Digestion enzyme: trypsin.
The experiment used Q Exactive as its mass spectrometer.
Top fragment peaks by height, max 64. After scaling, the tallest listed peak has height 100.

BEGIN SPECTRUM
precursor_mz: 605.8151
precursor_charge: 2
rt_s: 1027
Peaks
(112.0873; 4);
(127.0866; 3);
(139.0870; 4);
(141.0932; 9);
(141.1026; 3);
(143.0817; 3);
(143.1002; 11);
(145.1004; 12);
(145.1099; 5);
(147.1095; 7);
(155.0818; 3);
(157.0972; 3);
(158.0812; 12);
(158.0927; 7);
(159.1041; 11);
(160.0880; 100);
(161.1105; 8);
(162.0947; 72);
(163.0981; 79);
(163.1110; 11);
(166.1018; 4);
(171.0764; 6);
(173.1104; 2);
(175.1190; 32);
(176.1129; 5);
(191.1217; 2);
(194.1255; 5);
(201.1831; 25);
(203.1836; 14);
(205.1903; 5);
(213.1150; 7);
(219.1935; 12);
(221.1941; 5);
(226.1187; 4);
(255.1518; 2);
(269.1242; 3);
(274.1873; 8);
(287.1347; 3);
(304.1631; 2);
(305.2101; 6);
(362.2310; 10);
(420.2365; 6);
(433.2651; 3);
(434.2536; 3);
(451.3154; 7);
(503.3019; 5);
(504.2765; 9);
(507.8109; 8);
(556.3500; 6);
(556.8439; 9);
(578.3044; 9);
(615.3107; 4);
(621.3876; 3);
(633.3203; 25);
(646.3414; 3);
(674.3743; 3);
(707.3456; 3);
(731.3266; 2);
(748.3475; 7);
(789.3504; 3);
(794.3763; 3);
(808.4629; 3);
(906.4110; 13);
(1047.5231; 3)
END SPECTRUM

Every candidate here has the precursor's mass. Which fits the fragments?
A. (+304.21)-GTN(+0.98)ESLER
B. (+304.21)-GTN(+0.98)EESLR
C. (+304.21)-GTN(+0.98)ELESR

A, that is, (+304.21)-GTN(+0.98)ESLER. Matched b and y fragment ions: 9 for A, 7 for B and 7 for C.

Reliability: confident
Ions assigned:
imm(R-NH3) 112.0873
y1-NH3 158.0927
y1 175.1190
y2-NH3 287.1347
y2 304.1631
whole tag 305.2101
b1 362.2310
y4 504.2765
b3 578.3044
y5-H2O 615.3107
y5 633.3203
b4 707.3456
y6-NH3 731.3266
y6 748.3475
b5 794.3763